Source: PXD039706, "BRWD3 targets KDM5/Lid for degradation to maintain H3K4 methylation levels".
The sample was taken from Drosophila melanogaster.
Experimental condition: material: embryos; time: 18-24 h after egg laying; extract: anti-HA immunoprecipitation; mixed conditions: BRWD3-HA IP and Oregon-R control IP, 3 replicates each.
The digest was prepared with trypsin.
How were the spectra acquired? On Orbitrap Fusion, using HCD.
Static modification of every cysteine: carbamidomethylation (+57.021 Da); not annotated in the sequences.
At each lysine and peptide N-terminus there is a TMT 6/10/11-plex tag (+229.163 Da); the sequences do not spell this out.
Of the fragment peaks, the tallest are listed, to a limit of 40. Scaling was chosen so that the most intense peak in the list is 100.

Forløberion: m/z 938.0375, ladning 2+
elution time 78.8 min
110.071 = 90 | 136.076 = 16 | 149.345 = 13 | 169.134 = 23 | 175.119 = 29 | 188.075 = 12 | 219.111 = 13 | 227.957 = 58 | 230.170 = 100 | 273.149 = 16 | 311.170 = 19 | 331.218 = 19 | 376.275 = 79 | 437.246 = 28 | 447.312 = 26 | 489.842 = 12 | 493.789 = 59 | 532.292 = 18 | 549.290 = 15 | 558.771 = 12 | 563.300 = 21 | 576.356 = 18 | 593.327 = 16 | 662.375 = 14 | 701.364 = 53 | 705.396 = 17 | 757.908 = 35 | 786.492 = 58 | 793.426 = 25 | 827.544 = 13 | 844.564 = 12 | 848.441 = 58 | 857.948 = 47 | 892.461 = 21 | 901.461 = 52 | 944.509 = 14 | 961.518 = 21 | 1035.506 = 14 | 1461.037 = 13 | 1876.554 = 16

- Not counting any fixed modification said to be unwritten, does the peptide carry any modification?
  No modification to report.

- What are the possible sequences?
  1) TMSLADLQPALEK, 0.98

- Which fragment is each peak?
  {"y1 +K": 376.28, "y5": 786.49, "b1 +T": 331.22, "b3 +MS": 549.29, "b4 +L": 662.38, "b6 +AD": 848.44, "b7 +L": 961.52, "cleaved tag": 230.17}

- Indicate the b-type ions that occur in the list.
  b1, b3, b4, b6 and b7.

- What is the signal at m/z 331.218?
  m/z 331.218 corresponds to b1, i.e. the first residue (T), charge 1+.

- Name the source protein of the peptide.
  Signal recognition particle receptor subunit alpha homolog (SrpRalpha, Q9U5L1), residues 309 to 321.

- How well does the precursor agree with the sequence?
  Against the calculated m/z of 938.0367, the error is +0.8 ppm.